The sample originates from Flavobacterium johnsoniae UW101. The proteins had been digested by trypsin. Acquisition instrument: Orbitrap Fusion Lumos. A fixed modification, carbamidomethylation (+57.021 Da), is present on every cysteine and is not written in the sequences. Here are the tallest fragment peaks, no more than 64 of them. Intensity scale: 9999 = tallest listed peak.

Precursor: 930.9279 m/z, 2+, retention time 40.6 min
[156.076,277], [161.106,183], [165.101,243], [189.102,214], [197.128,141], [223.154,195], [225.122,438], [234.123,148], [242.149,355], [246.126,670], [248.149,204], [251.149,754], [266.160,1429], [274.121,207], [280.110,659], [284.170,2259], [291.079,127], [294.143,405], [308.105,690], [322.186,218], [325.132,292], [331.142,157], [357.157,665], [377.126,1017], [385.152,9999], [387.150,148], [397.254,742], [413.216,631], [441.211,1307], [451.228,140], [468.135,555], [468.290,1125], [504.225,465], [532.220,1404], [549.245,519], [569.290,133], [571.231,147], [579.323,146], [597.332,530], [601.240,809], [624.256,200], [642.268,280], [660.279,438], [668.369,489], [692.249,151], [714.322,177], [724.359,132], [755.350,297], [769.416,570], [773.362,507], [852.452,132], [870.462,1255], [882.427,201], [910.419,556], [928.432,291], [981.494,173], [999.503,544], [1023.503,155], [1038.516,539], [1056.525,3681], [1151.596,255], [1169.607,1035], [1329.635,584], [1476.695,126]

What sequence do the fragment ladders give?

The precursor ion at m/z 930.9279 carries charge 2+, so its neutral mass is 1859.841 Da.

y series, C-terminal end first, starting from the mass of water plus a proton (19.018):
y2 284.170: +265.152 = a mass that would fit H + K
y3 397.254: +113.084 = L/I
y4 468.290: +71.036 = A
y5 597.332: +129.042 = E
y6 668.369: +71.037 = A
y7 769.416: +101.047 = T
y8 870.462: +101.046 = T
y9 999.503: +129.041 = E
y10 1056.525: +57.022 = G
y11 1169.607: +113.082 = L/I
y12 1329.635: +160.028 = C(+57.02)
y13 1476.695: +147.060 = F
MH+ minus the last y ion: 384.15 = residues not identified by this step

b ladder (N-terminus first), start = proton (1.007):
b 225.122: +224.115 = residues not identified by this step
b 385.152: +160.030 = C(+57.02)
b 532.220: +147.068 = F
b 692.249: +160.029 = C(+57.02)

That gives {224.115}CFCLGETTAEAL{265.152}; these steps do not settle the rest. Read L as L or I.

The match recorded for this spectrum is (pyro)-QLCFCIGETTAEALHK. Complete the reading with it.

(pyro)-QL weighs 224.116, for the gap of 224.115.
HK weighs 265.154, for the gap of 265.152.
Total: 1859.855 Da calculated, 1859.841 Da from the precursor.

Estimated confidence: secure, 99%
Assignments: 197.13: a(2), 223.15: internal LH-CO, 225.12: b(2), 246.13: internal LC-CO, 251.15: internal LH, 266.16: y(2)-H2O, 274.12: internal LC, 280.11: internal CF-CO, 284.17: y(2), 308.11: internal CF, 322.19: internal ALH, 331.14: internal CIG, 357.16: a(3), 385.15: b(3), 397.25: y(3), 451.23: internal EALH, 468.14: internal CFC, 468.29: y(4), 504.23: a(4), 532.22: b(4), 579.32: y(5)-H2O, 597.33: y(5), 668.37: y(6), 692.25: b(5), 769.42: y(7), 852.45: y(8)-H2O, 870.46: y(8), 981.49: y(9)-H2O, 999.50: y(9), 1038.52: y(10)-H2O, 1056.53: y(10), 1151.60: y(11)-H2O, 1169.61: y(11), 1329.64: y(12), 1476.70: y(13)